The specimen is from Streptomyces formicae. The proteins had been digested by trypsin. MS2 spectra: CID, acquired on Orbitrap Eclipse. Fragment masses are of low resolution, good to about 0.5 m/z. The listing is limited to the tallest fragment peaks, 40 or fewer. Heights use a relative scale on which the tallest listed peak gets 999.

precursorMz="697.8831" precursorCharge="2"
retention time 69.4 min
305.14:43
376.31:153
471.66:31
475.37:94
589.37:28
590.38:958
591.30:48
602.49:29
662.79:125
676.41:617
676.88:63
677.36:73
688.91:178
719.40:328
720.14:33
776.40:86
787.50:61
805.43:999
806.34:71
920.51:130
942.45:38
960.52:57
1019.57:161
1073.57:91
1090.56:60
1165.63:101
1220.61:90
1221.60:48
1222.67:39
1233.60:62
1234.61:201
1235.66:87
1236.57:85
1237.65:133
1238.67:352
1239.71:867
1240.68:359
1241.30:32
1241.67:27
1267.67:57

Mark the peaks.
y6 = 676.41, y7 +E = 805.43, y8 +D = 920.51, y9 +V = 1019.57, b1 +(tmtpro)-A = 376.31, b2 +V = 475.37, b3 +D = 590.38, b4 +E = 719.40, b5 +G = 776.40, b7 +PS = 960.52, b8 +L = 1073.57, b9 +F = 1220.61, y2-NH3 = 305.14, y5-NH3 = 602.49, y7-H2O = 787.50, b7-H2O = 942.45, p-H2O 2+ = 688.91, b3 M+1 = 591.30, y7 M+1 = 806.34, b9 M+1 = 1221.60

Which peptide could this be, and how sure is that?
* (tmtpro)-AVDEGPSLFR | very strong, 99%

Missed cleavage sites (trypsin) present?
Zero.

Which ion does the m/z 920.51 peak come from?
The annotation at m/z 920.51 is y8, which stands for the last 8 residues (DEGPSLFR), charge 1+.